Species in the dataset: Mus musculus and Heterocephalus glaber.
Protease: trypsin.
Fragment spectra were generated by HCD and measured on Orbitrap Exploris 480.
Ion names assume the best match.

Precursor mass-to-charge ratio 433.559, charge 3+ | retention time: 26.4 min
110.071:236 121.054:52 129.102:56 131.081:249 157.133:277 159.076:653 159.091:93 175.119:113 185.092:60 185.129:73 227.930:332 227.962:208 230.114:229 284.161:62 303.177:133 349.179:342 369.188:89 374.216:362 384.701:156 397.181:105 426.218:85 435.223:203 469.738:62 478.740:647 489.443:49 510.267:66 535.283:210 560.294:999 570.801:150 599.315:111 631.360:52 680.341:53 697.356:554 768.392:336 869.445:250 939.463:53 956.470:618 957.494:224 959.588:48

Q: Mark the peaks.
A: 110.071 = imm(H) | 131.081 = a2 | 157.133 = internal-AI-CO | 159.076 = b2 | 159.091 = imm(W) | 175.119 = y1 | 185.129 = internal-AI | 230.114 = b3 | 303.177 = y3 | 349.179 = y6++ | 374.216 = y4 | 384.701 = y7++ | 397.181 = internal-STAH | 426.218 = y8-H2O++ | 435.223 = y8++ | 469.738 = y9-H2O++ | 478.740 = y9++ | 535.283 = y10++ | 560.294 = y5 | 570.801 = y11++ | 599.315 = y12++ | 697.356 = y6 | 768.392 = y7 | 869.445 = y8 | 956.470 = y9

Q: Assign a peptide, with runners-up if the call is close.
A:
  TGAISTAHWAGAR [99%]